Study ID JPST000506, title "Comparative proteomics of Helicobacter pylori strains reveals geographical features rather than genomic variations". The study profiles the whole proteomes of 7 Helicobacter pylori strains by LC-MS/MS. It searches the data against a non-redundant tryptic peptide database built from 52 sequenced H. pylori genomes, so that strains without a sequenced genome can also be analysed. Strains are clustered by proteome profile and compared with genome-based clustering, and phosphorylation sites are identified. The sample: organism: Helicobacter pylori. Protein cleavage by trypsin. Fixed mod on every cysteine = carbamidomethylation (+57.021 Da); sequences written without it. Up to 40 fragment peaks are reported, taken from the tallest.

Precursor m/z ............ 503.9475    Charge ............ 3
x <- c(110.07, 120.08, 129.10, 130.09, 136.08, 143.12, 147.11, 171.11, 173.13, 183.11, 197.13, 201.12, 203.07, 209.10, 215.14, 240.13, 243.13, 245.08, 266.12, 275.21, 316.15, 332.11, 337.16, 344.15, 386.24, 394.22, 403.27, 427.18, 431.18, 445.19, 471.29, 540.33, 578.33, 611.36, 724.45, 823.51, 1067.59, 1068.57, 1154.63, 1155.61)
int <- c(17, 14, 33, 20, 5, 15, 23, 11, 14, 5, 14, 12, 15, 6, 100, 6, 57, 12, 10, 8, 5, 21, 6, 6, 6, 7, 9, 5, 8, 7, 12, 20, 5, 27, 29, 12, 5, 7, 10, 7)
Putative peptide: IELSDEVLAHQKK, 99%
PTMs: none | Theoretical neutral mass: 1508.8199 Da | Precursor error: +0.5 ppm | Share of listed intensity explained: 84% | Protein match: Elongation factor Ts (tsf, P55975) | Location: 245-257 | Protein's organism: Helicobacter pylori | Order taken from the database: I1-E2, D5-E6
Peak assignments:
ion	m/z
y(1)	147.11
y(2)	275.21
y(3)	403.27
y(4)	540.33
y(5)	611.36
y(6)	724.45
y(7)	823.51
y(9)	1067.59
y(10)	1154.63
b(2)	243.13
y(1)-18	129.10
y(1)-17	130.09
y(3)-17	386.24
a(2)	215.14
int(LS-28)	173.13
int(LS-18)	183.11
int(LS)	201.12
int(SD)	203.07
int(AH)	209.10
int(DE)	245.08
int(HQ)	266.12
int(LSD)	316.15
int(SDE)	332.11
int(AHQ)	337.16
int(DEV)	344.15
int(HQK)	394.22
int(SDEV)	431.18
int(ELSD)	445.19
imm H	110.07